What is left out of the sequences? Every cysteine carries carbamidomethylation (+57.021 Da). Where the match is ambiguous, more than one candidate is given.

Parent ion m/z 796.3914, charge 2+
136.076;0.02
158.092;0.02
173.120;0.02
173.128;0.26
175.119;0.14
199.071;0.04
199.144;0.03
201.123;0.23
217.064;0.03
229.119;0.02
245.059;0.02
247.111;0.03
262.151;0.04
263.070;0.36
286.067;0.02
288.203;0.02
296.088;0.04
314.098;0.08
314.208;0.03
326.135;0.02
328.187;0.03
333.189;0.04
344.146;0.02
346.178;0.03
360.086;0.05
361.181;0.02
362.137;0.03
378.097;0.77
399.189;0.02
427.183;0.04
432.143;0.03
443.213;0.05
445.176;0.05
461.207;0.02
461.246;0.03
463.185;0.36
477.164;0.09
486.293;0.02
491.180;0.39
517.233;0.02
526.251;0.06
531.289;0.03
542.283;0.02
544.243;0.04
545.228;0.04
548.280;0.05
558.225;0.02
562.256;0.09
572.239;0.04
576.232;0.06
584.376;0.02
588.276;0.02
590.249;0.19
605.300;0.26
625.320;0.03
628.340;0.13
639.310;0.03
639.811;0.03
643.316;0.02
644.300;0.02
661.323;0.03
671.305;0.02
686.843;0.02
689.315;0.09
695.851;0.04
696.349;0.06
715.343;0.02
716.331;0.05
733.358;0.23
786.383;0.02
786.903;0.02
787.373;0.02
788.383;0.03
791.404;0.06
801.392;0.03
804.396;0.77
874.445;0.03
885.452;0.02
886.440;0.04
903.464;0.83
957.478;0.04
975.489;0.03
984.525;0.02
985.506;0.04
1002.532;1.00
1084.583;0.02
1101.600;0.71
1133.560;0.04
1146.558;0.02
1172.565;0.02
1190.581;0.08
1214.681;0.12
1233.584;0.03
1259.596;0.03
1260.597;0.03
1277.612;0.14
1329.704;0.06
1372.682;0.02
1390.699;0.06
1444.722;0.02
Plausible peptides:
- M(ox)DDIVVVAQGSQASR (confident)
Precursor error: +0.7 ppm
Explained intensity: 79%
Bond coverage: 13 of 14
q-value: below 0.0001
Source protein: BLOC-1-related complex subunit 5 (Borcs5, Q9D920)
Location: 31-45
Organism: Mus musculus
Stretches of unproven order: M1-D2
Explained peaks: {"1002.532": "y10", "903.464": "y9", "804.396": "y8", "378.097": "b3", "1101.600": "y11", "491.180": "b4", "463.185": "a4", "263.070": "b2", "605.300": "y6", "201.123": "internal DI-CO", "733.358": "y7", "590.249": "b5", "175.119": "y1", "1214.681": "y12", "689.315": "b6", "562.256": "a5", "314.098": "b3-CH4SO", "1329.704": "y13", "526.251": "b5-CH4SO", "716.331": "y7-NH3", "360.086": "b3-H2O", "443.213": "internal DDIV", "548.280": "y5", "199.071": "b2-CH4SO", "886.440": "y9-NH3", "333.189": "y3", "572.239": "b5-H2O", "427.183": "b4-CH4SO", "985.506": "y10-NH3", "262.151": "y2", "661.323": "a6", "1260.597": "b12+i", "328.187": "internal DIV", "788.383": "b7", "461.246": "y4", "625.320": "b6-CH4SO", "199.144": "internal VV", "1259.596": "b12", "229.119": "internal DI", "1084.583": "y11-NH3", "786.383": "y8-H2O", "715.343": "y7-H2O", "158.092": "y1-NH3", "671.305": "b6-H2O", "885.452": "y9-H2O", "245.059": "b2-H2O", "344.146": "internal DDI", "984.525": "y10-H2O", "588.276": "y6-NH3"}

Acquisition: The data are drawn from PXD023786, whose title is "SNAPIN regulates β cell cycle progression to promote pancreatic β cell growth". Sample origin: Mus musculus. Conditions of this sample: strain: Min6; material: pancreatic beta cell line cells; treatment: anti-Flag pull-down; extract: Flag immunoprecipitation eluate. Peptides were generated by digestion with trypsin. Mass spectrometer Orbitrap Fusion Lumos, fragmentation HCD.